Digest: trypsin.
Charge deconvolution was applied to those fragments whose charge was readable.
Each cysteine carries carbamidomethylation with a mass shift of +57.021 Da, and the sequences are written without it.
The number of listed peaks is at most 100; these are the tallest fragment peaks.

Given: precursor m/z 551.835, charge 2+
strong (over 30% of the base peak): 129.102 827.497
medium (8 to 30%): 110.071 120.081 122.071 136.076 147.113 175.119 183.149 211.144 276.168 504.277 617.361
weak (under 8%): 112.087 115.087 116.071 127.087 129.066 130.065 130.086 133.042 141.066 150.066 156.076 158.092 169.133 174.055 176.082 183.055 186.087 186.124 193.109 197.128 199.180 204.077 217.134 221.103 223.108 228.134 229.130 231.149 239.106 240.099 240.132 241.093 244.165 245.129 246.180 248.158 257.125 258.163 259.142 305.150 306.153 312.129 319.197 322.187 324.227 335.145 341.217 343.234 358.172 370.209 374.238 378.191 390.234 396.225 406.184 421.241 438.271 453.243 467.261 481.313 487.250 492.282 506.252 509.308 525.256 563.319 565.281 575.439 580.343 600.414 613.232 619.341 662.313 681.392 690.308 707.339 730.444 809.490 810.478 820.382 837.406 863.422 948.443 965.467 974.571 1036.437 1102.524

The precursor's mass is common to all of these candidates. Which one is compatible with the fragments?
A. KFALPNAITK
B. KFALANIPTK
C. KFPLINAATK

Answer: C
The b and y ions that match come to 6 for A, 6 for B and 10 for C.

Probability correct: 0.99
Peak annotations: 120.08 = immonium F, 129.10 = y1-H2O, 130.09 = y1-NH3, 147.11 = y1, 248.16 = y2, 257.13 = int NAA, 259.14 = b2-NH3, 276.17 = b2, 319.20 = y3, 324.23 = int PLI, 341.22 = int LIN, 358.17 = int NAAT, 370.21 = int INAA, 390.23 = y4, 438.27 = int PLIN, 487.25 = y5-NH3, 504.28 = y5, 509.31 = int PLINA, 580.34 = int PLINAA, 617.36 = y6, 730.44 = y7, 809.49 = y8-H2O, 810.48 = y8-NH3, 827.50 = y8, 974.57 = y9